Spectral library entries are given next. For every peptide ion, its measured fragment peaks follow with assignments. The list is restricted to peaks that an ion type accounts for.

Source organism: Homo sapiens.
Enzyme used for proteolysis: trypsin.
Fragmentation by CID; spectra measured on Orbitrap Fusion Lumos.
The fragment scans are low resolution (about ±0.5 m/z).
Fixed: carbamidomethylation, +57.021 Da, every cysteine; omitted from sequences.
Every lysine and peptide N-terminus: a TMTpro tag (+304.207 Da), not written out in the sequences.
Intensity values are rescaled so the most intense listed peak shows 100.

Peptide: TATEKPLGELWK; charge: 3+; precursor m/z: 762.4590
451.3 68 y1
570.4 100 b5^2 or y9^3
637.4 88 y2
638.4 34 y2 iso1
675.4 28 b7^2
704.4 28 b8^2
790.4 34 y8^2
825.0 47 b10^2
905.2 28 y10^2
936.5 41 y5
937.5 29 y5 iso1
1146.7 54 y7
P(correct): 0.99

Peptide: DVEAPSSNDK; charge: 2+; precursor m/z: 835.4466
420.3 30 b1
451.4 44 y1
519.3 19 b2
620.3 7 a3
648.4 54 b3
691.3 7 a4
719.4 87 b4
720.3 13 b4 iso1
826.4 15 p-H2O^2
951.5 100 y6
952.6 26 y6 iso1
1022.6 52 y7
1023.6 11 y7 iso1
1133.6 9 y8-H2O
1151.6 20 y8
1219.6 63 b9
1220.6 10 b9 iso1
1250.7 35 y9
P(correct): 0.99

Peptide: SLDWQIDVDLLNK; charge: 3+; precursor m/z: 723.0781
451.4 52 y1
524.4 16 b6^2
548.3 20 y2-NH3
565.3 100 y2
566.4 16 y2 iso1
581.8 14 b7^2
631.3 43 b8^2
678.4 22 y3
688.9 24 b9^2
745.4 71 b10^2
773.4 47 y4-H2O
801.9 99 b11^2
906.6 14 y5
1005.5 22 y6
P(correct): 0.99